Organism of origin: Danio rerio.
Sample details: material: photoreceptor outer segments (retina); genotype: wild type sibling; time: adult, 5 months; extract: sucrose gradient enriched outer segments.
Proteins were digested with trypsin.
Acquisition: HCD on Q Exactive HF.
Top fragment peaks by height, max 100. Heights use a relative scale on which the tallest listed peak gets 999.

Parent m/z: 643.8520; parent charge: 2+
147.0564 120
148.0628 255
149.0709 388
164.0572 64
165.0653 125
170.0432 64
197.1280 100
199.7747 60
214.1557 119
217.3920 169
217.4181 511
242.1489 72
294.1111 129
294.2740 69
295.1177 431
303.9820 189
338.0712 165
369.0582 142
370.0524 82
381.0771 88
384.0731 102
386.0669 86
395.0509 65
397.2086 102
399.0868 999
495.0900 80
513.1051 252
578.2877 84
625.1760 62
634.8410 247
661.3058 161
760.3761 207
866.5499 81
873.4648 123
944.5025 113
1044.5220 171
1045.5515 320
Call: QLTALVAEQGEK, 90%
Modifications: none
Chemical formula: C55H95N15O20
Bond coverage: 5 of 11
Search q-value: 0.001
Protein match: Methionine--tRNA ligase, cytoplasmic (mars1, A0AB32TPL0)
Residues: 885-896
Species: Danio rerio
Measured neutral mass: 1285.689 Da
Order not shown by the fragments: Q1-L2, A7-K12
What each peak is:
  214.1557 a_2
  242.1489 b_2
  397.2086 b_4-NH3
  634.8410 precursor-H2O^2+
  661.3058 y_6
  760.3761 y_7
  873.4648 y_8
  944.5025 y_9
  1045.5515 y_10